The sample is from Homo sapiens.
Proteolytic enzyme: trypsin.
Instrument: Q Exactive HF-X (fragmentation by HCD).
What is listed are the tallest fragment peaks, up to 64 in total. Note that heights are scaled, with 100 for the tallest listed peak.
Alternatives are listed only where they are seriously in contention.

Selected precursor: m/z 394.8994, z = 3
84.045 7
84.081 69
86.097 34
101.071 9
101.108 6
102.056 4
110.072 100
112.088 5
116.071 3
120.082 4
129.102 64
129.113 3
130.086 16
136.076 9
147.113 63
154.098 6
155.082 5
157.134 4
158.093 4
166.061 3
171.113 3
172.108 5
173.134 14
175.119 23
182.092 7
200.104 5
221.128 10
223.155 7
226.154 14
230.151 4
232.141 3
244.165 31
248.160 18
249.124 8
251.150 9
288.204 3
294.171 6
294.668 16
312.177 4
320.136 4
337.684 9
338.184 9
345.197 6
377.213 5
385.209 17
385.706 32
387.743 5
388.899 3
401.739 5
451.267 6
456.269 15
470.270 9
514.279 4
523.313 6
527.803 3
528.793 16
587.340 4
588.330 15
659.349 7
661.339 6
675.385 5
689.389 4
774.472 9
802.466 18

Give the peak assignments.
147.113: y1+ +K
244.165: y2+ +P
523.313: y9++
251.150: b2+ +HL
689.389: b6+
345.197: b6++
802.466: b7+ +I
401.739: b7++
470.270: b8++ +H
129.102: y1-H2O+
130.086: y1-NH3+
226.154: y2-H2O+
223.155: a2+
774.472: a7+
388.899: parent-H2O+++
84.045: imm Q-NH3
84.081: imm K-NH3
86.097: imm L/I
101.071: imm Q
101.108: imm K
110.072: imm H
112.088: imm R-NH3
129.113: imm R

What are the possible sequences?
HLRQPGIHPK (confidence 99%)

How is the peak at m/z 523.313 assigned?
m/z 523.313 is assigned as y9++, that is, the last 9 residues (LRQPGIHPK), charge 2+.

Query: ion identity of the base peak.
The peak at m/z 110.072 is imm H: the immonium ion of histidine.

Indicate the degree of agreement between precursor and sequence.
The m/z calculates to 394.9000, so the error is -1.5 ppm.